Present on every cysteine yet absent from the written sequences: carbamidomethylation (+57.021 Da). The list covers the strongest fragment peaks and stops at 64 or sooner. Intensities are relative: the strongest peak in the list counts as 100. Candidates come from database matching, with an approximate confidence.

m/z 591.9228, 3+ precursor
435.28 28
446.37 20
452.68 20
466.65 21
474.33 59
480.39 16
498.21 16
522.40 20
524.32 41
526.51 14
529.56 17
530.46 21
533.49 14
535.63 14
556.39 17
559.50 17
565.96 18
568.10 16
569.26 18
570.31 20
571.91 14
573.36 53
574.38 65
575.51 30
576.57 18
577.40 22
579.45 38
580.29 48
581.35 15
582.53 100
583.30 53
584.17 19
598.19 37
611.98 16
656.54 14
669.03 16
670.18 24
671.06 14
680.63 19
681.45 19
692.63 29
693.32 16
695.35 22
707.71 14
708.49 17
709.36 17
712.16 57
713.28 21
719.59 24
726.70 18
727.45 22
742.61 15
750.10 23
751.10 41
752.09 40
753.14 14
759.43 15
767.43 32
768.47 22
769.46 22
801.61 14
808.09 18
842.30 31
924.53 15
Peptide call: AFHNLEGYDEYMER
Probability correct: 0.99
Mods: none; Molecular formula: C78H108N20O26S; Monoisotopic mass: 1772.7464 Da; Mass error: +0.1 ppm; Explained intensity: 13%; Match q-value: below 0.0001; Observed mass: 1772.747 Da; Residues the ladder does not order: A1-E6, G7-Y8, M12-R14
Assigned peaks: {"y3": 435.28, "b9 2+": 524.32, "y4": 598.19, "b6": 712.16, "b6 isotope": 713.28, "y6": 842.30}

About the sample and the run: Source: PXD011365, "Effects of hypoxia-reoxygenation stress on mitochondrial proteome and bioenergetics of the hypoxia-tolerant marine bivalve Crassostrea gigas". The sample was taken from Magallana gigas. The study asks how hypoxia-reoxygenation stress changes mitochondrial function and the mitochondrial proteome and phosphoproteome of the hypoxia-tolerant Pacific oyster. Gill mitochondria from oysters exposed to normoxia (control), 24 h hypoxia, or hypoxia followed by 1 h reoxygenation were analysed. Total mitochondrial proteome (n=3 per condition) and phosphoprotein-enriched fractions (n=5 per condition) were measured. Experimental condition: material: gill mitochondria; extract: phosphoprotein-enriched mitochondrial proteins. Protein cleavage by trypsin. Fragments were measured at unit resolution, so match them within 0.5 m/z.